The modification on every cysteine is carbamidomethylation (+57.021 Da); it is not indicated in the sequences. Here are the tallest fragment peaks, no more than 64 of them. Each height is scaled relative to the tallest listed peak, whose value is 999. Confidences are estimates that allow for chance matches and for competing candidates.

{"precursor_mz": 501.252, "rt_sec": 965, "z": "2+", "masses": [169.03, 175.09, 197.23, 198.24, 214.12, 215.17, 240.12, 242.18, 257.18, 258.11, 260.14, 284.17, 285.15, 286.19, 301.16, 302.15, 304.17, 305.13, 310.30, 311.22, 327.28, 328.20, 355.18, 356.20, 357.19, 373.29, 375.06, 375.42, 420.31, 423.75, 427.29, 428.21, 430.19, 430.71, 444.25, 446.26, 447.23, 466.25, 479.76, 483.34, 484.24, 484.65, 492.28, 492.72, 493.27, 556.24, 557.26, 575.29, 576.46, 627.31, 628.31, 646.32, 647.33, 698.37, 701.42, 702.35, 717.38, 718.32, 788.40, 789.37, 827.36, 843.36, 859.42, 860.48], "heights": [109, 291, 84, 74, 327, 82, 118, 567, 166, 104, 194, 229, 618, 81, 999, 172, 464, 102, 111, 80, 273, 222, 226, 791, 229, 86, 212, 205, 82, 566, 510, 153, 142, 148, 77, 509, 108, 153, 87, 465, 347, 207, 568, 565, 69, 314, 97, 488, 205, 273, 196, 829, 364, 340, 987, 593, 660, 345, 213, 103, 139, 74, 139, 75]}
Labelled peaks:
175.09: y1 +R
304.17: y2 +E
375.06: y3 +A
446.26: y4 +A
575.29: y5 +E
646.32: y6 +A
717.38: y7 +A
788.40: y8 +A
859.42: y9 +A
430.19: y9(2+)
214.12: b3 +AAA
285.15: b4 +A
356.20: b5 +A
427.29: b6 +A
556.24: b7 +E
627.31: b8 +A
698.37: b9 +A
827.36: b10 +E
257.18: a4
492.28: precursor-18(2+)
447.23: y4 iso1
576.46: y5 iso1
647.33: y6 iso1
718.32: y7 iso1
789.37: y8 iso1
860.48: y9 iso1
Proposed sequence: AAAAAAEAAER, 0.99
Modifications: none
Theoretical neutral mass: 1000.4938 Da
Matched intensity: 50%
Neutral mass: 1000.489 Da
Order taken from the database: none

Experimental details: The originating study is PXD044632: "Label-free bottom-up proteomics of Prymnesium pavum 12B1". Derived from Prymnesium parvum. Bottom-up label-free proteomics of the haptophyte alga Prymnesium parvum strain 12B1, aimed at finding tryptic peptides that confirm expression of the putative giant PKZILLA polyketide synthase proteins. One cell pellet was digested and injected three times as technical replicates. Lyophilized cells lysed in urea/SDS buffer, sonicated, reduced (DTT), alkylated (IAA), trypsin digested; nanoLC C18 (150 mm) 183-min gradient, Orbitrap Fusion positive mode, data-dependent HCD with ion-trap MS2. The sample: strain: 12B1; material: lyophilized cell pellet; extract: tryptic peptides (urea/SDS lysate). Proteolysis was carried out with trypsin. Setup: Orbitrap Fusion, CID. Low-resolution MS/MS; allow 0.5 m/z on fragment masses.